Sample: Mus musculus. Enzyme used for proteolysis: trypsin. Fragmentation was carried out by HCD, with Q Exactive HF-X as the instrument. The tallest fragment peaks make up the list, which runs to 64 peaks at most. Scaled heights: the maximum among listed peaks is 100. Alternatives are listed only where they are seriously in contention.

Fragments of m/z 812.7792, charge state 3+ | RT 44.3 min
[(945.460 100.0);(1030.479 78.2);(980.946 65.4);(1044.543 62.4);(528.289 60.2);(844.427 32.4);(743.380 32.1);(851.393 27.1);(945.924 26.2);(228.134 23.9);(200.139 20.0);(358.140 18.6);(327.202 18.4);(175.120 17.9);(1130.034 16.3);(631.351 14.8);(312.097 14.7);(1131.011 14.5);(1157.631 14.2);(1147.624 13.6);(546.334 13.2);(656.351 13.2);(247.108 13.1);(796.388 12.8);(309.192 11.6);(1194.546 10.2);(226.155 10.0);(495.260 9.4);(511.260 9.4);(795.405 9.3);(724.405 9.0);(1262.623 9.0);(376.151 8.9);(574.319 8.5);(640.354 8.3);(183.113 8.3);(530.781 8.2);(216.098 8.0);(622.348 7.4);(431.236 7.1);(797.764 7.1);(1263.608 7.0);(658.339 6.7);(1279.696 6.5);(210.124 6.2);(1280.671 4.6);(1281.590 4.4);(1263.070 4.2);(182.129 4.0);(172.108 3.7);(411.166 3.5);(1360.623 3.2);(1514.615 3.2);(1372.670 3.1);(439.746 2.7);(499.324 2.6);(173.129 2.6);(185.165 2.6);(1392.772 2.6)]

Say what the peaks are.
y9 = 1044.54, y4 = 528.29, y7 = 844.43, y6 = 743.38, b2 = 228.13, a2 = 200.14, b3 = 327.20, y1 = 175.12, b12-18^2 = 631.35, y10 = 1157.63, y5 = 656.35, b3-18 = 309.19, internal PK = 226.16, y4-17 = 511.26, b12^2 = 640.35, internal SQ = 216.10, y3 = 431.24, b12 = 1279.70, b2-18 = 210.12, b13 = 1392.77

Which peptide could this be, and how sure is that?
  QVVPKPINSTSQIVTTSQPQQR, almost certain, 99%

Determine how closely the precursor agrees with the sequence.
The m/z calculates to 812.7784, so the error is +1.0 ppm.

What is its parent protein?
Protein lin-54 homolog (Lin54, Q571G4), residues 414 to 435.